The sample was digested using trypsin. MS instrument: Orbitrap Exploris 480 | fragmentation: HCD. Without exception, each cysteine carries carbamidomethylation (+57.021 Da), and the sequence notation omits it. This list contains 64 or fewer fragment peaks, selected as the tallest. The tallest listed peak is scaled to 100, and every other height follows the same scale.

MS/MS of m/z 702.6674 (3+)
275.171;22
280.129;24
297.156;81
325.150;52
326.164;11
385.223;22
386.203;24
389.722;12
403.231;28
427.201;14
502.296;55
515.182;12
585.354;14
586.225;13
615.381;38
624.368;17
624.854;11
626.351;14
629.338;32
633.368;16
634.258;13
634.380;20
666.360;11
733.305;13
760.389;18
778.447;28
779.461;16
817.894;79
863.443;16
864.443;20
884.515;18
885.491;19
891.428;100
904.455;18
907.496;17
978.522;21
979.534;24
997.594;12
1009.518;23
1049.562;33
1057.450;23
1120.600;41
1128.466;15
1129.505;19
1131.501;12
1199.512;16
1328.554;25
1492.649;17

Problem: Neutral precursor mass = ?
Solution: 2104.980 Da, i.e. (m/z − 1.00728) × 3.

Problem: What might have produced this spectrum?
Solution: (pyro)-QNVFDDFHAAAEYLVQQK (confidence 0.99)

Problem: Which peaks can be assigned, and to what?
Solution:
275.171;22 [y2]
280.129;24 [unassigned]
297.156;81 [a3]
325.150;52 [b3]
326.164;11 [unassigned]
385.223;22 [unassigned]
386.203;24 [y3-NH3]
389.722;12 [y6^2+]
403.231;28 [y3]
427.201;14 [unassigned]
502.296;55 [y4]
515.182;12 [unassigned]
585.354;14 [unassigned]
586.225;13 [unassigned]
615.381;38 [y5]
624.368;17 [unassigned]
624.854;11 [unassigned]
626.351;14 [unassigned]
629.338;32 [y11^2+]
633.368;16 [unassigned]
634.258;13 [unassigned]
634.380;20 [unassigned]
666.360;11 [unassigned]
733.305;13 [unassigned]
760.389;18 [y13^2+]
778.447;28 [y6]
779.461;16 [unassigned]
817.894;79 [y14^2+]
863.443;16 [unassigned]
864.443;20 [unassigned]
884.515;18 [unassigned]
885.491;19 [unassigned]
891.428;100 [y15^2+]
904.455;18 [unassigned]
907.496;17 [y7]
978.522;21 [y8]
979.534;24 [y8 M+1]
997.594;12 [unassigned]
1009.518;23 [unassigned]
1049.562;33 [y9]
1057.450;23 [b9]
1120.600;41 [y10]
1128.466;15 [b10]
1129.505;19 [unassigned]
1131.501;12 [unassigned]
1199.512;16 [b11]
1328.554;25 [b12]
1492.649;17 [unassigned]

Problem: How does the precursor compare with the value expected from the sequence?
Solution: -2.4 ppm, based on a calculated m/z of 702.6691.

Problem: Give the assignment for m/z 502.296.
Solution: m/z 502.296, ion y4, the last 4 residues (VQQK), charge 1+.

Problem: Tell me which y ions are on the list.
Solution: y2, y3, y4, y5, y6, y7, y8, y9, y10, y11, y13, y14 and y15.